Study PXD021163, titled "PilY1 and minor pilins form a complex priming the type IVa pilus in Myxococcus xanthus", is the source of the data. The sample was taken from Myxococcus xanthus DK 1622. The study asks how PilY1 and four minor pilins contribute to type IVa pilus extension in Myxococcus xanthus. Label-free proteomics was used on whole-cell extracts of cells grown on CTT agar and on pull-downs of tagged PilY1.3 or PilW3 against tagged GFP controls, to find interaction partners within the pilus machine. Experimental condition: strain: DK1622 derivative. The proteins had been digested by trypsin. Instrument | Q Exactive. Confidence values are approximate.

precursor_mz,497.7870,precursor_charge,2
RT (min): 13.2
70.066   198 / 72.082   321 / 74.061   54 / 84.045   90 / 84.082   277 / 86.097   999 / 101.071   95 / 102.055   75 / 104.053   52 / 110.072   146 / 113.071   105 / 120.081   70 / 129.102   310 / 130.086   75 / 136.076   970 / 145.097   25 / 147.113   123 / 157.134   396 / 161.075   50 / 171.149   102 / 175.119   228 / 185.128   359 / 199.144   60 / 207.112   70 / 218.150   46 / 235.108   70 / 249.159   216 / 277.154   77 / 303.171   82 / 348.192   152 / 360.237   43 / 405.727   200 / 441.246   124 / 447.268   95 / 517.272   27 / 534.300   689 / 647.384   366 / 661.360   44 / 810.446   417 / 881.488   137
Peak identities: y1 +R (175.119); y3 +GK (360.237); y4 +S (447.268); y5 +S (534.300); y6 +L (647.384); y7 +Y (810.446); y7(2+) (405.727); y8 +A (881.488); y8(2+) (441.246); b2 +LA (185.128); b3 +Y (348.192); y5-NH3 (517.272); a2 (157.134); internal AY-CO (207.112); internal AY (235.108); internal YL-CO (249.159); internal YL (277.154); imm. K-NH3 (84.082); imm. L/I (86.097); imm. Y (136.076)
Candidates, best first:
* LAYLSSGKR | 99%
Modified residues: none | Molecular formula: C44H75N13O13 | Monoisotopic mass: 993.5607 Da | Share of listed intensity explained: 74% | Bonds covered: 7 of 8 | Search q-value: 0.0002 | Protein match: Lipoprotein (MXAN_1342, Q1DCM4) | Protein positions: 418-426 | Order not fixed by the main ion series: G7-K8